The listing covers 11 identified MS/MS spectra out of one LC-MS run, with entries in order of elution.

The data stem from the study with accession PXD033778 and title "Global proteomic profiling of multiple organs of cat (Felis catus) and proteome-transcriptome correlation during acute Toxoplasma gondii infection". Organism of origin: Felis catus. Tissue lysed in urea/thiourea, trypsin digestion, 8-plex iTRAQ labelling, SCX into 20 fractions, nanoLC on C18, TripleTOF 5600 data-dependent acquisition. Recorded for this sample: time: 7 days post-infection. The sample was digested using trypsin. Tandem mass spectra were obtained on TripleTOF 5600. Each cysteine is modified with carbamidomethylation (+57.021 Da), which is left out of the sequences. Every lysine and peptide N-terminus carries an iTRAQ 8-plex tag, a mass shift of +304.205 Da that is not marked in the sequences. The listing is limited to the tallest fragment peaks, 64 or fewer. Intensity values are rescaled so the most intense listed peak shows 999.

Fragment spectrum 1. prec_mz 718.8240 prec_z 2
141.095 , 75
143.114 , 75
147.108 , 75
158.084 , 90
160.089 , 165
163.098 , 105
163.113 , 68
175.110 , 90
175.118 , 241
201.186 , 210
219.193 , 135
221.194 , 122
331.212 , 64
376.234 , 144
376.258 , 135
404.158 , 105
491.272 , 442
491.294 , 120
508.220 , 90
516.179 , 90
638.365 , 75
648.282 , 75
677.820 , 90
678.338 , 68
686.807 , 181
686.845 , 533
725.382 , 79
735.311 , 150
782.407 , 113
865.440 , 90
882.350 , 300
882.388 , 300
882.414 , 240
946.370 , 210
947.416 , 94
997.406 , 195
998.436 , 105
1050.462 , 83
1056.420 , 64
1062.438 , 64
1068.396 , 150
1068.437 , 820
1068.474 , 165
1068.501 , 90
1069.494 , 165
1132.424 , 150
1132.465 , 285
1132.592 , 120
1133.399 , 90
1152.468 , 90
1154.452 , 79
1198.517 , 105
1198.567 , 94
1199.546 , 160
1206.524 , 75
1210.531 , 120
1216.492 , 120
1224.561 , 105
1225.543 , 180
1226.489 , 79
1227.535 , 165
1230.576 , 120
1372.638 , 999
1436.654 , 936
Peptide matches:
1) ADFSGM[Oxidation]SMDR (confidence 85%)
Mods: oxidation on M6
Precursor error: -3.1 ppm
Bond coverage: 5 of 9
Order not shown by the fragments: A1-D2, F3-S4, S7-D9
Peak annotations: {"1436.654": "precursor", "491.272": "b2", "175.118": "y1", "946.370": "y8", "997.406": "y9-64", "735.311": "y7-64", "782.407": "b5", "404.158": "y3-17", "998.436": "b7-18", "508.220": "y4", "865.440": "b6-64", "725.382": "b4", "648.282": "y6-64"}

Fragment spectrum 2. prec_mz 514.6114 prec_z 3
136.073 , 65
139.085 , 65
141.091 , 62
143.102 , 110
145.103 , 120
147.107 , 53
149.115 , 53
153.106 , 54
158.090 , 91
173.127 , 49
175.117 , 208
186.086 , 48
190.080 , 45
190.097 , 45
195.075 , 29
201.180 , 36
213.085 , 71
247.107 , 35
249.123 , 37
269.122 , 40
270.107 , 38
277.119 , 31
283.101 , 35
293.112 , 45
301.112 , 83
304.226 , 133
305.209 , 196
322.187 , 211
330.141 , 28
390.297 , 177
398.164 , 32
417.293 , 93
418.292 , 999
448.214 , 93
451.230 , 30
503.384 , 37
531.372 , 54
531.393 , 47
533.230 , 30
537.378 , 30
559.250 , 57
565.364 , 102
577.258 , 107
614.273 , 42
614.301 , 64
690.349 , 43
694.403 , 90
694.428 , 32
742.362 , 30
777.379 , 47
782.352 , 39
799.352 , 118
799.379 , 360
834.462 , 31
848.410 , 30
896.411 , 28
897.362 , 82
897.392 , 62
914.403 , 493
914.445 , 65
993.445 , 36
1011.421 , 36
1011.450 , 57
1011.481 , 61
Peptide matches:
1) LFEASIETGDR (confidence 99%)
Mods: only the fixed ones
Precursor error: +5.4 ppm
Bond coverage: 8 of 10
Order not shown by the fragments: T8-D10
Peak annotations: {"418.292": "b1", "175.117": "y1", "390.297": "a1", "577.258": "y5", "565.364": "b2", "448.214": "y4", "158.090": "y1-17", "694.403": "b3", "559.250": "y5-18", "777.379": "y7", "690.349": "y6", "834.462": "b5-18", "537.378": "a2", "848.410": "y8", "330.141": "y3-17"}

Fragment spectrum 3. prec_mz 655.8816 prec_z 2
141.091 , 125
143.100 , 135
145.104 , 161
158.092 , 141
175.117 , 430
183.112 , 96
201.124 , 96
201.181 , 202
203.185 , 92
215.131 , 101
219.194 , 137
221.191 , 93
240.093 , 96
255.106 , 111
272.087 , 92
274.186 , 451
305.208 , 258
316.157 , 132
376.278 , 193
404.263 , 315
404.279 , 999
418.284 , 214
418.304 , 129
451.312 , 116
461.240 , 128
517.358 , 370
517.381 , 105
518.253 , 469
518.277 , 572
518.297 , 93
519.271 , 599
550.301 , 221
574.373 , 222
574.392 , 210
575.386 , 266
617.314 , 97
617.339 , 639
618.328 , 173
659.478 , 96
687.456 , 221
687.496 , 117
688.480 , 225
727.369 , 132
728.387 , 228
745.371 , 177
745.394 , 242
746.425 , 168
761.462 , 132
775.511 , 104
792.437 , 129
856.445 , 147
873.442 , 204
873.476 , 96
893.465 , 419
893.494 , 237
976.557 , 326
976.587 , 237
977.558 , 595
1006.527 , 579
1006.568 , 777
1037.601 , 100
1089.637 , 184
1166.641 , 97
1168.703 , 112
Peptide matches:
1) LTIEFEVR (confidence 90%)
Mods: only the fixed ones
Precursor error: -4.7 ppm
Bond coverage: 5 of 7
Order not shown by the fragments: I3-E4, F5-E6
Peak annotations: {"274.186": "y2", "175.117": "y1", "893.465": "y7", "550.301": "y4", "158.092": "y1-17", "761.462": "b4", "418.304": "b1", "792.437": "y6", "1037.601": "b6"}

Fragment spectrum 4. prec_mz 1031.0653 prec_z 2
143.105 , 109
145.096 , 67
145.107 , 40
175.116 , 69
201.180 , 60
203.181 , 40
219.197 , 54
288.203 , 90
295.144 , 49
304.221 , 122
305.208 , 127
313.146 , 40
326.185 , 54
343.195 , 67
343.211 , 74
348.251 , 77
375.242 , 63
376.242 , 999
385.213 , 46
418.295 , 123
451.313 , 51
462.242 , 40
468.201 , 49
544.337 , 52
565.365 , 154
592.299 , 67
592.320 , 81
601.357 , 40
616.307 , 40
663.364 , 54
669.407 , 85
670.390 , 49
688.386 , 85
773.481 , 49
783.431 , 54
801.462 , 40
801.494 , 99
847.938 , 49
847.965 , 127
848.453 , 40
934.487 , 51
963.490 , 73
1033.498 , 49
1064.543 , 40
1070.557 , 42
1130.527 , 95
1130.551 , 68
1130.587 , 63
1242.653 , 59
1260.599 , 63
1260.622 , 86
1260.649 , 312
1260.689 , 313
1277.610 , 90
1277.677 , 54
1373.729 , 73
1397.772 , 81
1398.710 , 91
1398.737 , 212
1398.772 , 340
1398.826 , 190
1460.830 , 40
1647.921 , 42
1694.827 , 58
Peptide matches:
1) APAGSIPVTSFLGSEPAR (confidence 99%)
Mods: only the fixed ones
Precursor error: -2.4 ppm
Bond coverage: 10 of 17
Order not shown by the fragments: P2-A3, P7-V8, S10-L12, G13-E15, P16-A17
Peak annotations: {"376.242": "b1", "1260.649": "y12", "305.208": "whole tag", "688.386": "b5", "348.251": "a1", "343.211": "y3", "963.490": "y9", "1373.729": "y13", "175.116": "y1", "1242.653": "y12-18", "326.185": "y3-17", "544.337": "b3", "670.390": "b5-18", "773.481": "a6", "601.357": "b4", "616.307": "y6", "801.462": "b6", "1064.543": "y10"}

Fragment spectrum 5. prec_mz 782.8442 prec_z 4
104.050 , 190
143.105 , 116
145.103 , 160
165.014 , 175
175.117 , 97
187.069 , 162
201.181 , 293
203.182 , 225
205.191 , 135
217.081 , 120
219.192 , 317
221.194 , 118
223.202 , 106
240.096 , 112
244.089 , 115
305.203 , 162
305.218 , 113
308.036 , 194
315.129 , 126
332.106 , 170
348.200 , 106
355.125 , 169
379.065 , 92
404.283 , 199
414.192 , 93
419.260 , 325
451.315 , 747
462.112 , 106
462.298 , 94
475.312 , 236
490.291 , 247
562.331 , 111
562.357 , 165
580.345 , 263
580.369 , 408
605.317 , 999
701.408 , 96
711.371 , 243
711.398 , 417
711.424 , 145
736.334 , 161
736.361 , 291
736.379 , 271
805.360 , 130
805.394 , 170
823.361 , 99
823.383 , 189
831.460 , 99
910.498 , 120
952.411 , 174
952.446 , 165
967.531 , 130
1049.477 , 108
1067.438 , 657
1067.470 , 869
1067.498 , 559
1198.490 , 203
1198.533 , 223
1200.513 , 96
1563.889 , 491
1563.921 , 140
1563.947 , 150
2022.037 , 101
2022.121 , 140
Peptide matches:
1) NADMSEDM[Oxidation]QQDAVDCATQAM[Oxidation]EK (confidence 90%)
Mods: oxidation on M8 and oxidation on M20
Precursor error: -6.0 ppm
Bond coverage: 9 of 21
Order not shown by the fragments: M8-M20
Peak annotations: {"605.317": "b3", "1067.470": "b7", "451.315": "y1", "580.369": "y2", "419.260": "b1", "736.361": "b4", "490.291": "b2", "104.050": "imm. M", "823.383": "b5", "805.394": "b5-18", "952.446": "b6", "562.357": "y2-18", "315.129": "QDA internal", "462.298": "a2"}

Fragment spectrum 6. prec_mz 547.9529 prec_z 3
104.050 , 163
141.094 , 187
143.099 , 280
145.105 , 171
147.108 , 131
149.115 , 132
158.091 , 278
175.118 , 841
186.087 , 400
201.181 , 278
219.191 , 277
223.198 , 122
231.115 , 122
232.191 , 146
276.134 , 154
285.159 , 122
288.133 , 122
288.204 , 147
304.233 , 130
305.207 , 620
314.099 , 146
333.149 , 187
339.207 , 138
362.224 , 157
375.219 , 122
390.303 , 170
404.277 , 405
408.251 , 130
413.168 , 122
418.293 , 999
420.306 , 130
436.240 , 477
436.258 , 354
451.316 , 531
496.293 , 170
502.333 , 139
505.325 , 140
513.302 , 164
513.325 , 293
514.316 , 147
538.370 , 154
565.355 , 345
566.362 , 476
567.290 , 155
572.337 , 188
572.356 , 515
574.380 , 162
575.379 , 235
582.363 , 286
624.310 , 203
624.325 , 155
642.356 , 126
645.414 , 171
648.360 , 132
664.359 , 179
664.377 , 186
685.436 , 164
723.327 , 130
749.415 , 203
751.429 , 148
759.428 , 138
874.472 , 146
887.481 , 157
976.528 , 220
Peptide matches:
1) MMGMSDIGQVLR (confidence 99%)
Mods: only the fixed ones
Precursor error: +0.8 ppm
Bond coverage: 8 of 11
Order not shown by the fragments: S5-D6, G8-V10
Peak annotations: {"175.118": "y1", "572.356": "y5", "436.258": "b1", "158.091": "y1-17", "624.310": "b3", "685.436": "y6", "104.050": "imm. M", "887.481": "y8", "567.290": "b2", "288.204": "y2", "408.251": "a1"}

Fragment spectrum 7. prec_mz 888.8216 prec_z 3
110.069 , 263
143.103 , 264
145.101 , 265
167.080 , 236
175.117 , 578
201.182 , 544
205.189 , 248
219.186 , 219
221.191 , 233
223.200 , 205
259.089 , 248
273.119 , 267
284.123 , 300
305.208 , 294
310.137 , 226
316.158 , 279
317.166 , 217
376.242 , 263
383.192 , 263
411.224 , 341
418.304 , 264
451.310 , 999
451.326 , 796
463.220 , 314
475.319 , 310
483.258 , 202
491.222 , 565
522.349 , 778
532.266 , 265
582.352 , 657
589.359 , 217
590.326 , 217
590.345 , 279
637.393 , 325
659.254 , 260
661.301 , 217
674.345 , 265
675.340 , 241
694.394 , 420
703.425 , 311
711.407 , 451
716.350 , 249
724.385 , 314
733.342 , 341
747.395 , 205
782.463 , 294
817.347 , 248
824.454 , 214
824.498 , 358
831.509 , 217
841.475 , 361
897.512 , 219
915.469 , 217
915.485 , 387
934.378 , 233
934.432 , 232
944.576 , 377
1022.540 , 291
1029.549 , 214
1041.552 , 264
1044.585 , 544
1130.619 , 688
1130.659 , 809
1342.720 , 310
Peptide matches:
1) AVNIAGIGEPGEVTDIIEMK (confidence 90%)
Mods: only the fixed ones
Precursor error: -8.8 ppm
Bond coverage: 7 of 19
Order not shown by the fragments: I4-I16
Peak annotations: {"451.326": "y1", "582.352": "y2", "711.407": "y3", "824.498": "y4", "475.319": "b2", "376.242": "b1", "589.359": "b3", "1029.549": "y17-18^2"}

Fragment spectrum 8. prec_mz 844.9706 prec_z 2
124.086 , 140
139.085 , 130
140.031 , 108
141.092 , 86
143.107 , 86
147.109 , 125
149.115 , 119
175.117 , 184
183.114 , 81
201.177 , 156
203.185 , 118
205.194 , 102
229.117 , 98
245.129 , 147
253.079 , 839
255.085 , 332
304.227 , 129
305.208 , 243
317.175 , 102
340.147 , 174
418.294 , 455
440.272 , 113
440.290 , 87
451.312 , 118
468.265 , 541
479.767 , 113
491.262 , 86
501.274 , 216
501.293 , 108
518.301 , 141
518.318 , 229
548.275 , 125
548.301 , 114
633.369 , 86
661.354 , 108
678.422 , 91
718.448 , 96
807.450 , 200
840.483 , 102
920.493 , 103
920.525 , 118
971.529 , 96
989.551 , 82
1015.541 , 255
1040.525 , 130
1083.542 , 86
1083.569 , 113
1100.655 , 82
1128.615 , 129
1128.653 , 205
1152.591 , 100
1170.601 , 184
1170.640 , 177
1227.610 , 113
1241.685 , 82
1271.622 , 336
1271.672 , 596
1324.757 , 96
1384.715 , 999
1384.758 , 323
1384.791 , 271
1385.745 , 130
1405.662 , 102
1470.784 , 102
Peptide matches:
1) LTSYAMSIPFVR (confidence 99%)
Mods: only the fixed ones
Precursor error: -0.5 ppm
Bond coverage: 8 of 11
Order not shown by the fragments: S7-I8, P9-V11
Peak annotations: {"418.294": "b1", "1271.622": "y11", "305.208": "whole tag", "501.274": "y4-17", "175.117": "y1", "1170.601": "y10", "518.301": "y4", "1040.525": "b7-18", "1083.569": "y9", "920.493": "y8", "840.483": "b5", "1152.591": "y10-18", "971.529": "b6"}

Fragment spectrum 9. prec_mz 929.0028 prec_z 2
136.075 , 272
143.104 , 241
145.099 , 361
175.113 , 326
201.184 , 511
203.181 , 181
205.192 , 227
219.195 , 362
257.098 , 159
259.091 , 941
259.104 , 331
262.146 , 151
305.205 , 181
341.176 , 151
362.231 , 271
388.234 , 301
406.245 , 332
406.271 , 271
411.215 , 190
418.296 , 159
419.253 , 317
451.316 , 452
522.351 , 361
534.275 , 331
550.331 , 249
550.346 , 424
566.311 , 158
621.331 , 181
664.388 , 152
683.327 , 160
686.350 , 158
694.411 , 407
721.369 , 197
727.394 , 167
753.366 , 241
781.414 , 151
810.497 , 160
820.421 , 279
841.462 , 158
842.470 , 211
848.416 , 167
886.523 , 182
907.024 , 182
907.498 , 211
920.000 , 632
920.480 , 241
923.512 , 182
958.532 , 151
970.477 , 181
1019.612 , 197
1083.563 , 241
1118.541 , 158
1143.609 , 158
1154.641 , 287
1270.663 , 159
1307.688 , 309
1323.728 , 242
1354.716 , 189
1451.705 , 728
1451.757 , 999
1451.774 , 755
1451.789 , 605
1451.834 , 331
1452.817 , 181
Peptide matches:
1) TPAEALASFDYIVR (confidence 90%)
Mods: only the fixed ones
Precursor error: -4.1 ppm
Bond coverage: 6 of 13
Order not shown by the fragments: A3-E4, L6-A7, S8-D10, Y11-R14
Peak annotations: {"1451.757": "y13", "920.000": "precursor-18^2", "1307.688": "b10", "1154.641": "y10", "136.075": "imm. Y", "550.331": "y4", "1083.563": "y9", "920.480": "precursor-17^2", "1354.716": "y12", "958.532": "b7"}

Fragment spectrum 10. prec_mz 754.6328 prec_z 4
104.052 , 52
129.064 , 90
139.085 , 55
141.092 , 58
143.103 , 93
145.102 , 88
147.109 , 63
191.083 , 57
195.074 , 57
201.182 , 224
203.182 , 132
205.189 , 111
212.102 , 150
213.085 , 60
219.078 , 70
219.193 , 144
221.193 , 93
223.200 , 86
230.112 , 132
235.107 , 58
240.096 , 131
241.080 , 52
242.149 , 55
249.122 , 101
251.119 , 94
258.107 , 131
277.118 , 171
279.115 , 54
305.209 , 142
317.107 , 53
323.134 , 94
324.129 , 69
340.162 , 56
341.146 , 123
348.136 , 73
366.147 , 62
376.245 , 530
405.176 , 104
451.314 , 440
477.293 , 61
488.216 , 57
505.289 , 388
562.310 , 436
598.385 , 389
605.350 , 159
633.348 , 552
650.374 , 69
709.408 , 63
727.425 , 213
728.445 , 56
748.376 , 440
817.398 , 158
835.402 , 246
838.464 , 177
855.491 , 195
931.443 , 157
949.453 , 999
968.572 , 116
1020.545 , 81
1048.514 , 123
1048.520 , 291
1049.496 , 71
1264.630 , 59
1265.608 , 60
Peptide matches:
1) AEGGASSNVFSMFDQSQIQEFK (confidence 90%)
Mods: only the fixed ones
Precursor error: +3.8 ppm
Bond coverage: 8 of 21
Order not shown by the fragments: G4-Q17
Peak annotations: {"376.245": "b1", "451.314": "y1", "562.310": "b3", "598.385": "y2", "505.289": "b2", "727.425": "y3", "855.491": "y4", "838.464": "y4-17", "305.209": "whole tag", "968.572": "y5", "405.176": "QEF internal", "348.136": "FSM-18 internal", "709.408": "y3-18", "366.147": "FSM internal", "477.293": "a2", "104.052": "imm. M"}

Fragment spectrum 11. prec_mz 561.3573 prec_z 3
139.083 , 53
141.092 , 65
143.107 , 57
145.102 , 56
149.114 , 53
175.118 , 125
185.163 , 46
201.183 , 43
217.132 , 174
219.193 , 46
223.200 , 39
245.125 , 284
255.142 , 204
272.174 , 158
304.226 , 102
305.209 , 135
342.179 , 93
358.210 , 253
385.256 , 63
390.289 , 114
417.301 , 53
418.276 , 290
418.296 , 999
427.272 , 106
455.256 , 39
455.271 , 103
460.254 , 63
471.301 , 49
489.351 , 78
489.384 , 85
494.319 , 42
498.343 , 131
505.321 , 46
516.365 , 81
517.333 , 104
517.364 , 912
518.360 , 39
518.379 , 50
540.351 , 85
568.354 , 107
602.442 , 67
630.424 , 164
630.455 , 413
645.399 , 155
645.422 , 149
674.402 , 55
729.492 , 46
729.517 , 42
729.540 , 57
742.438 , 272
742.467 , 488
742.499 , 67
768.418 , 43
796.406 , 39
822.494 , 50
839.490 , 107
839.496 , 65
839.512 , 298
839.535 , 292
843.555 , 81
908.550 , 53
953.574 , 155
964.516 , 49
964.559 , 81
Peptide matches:
1) LVLVNPPFLLPR (confidence 99%)
Mods: only the fixed ones
Precursor error: -5.7 ppm
Bond coverage: 11 of 11
Order not shown by the fragments: none
Peak annotations: {"418.296": "b1", "517.364": "b2", "742.467": "y6", "630.455": "b3", "839.512": "y7", "358.210": "PFL internal", "255.142": "y2-17", "272.174": "y2", "645.399": "y5", "953.574": "y8", "498.343": "y4", "175.118": "y1", "342.179": "PPF internal", "843.555": "b5", "385.256": "y3", "822.494": "y7-17", "729.517": "b4"}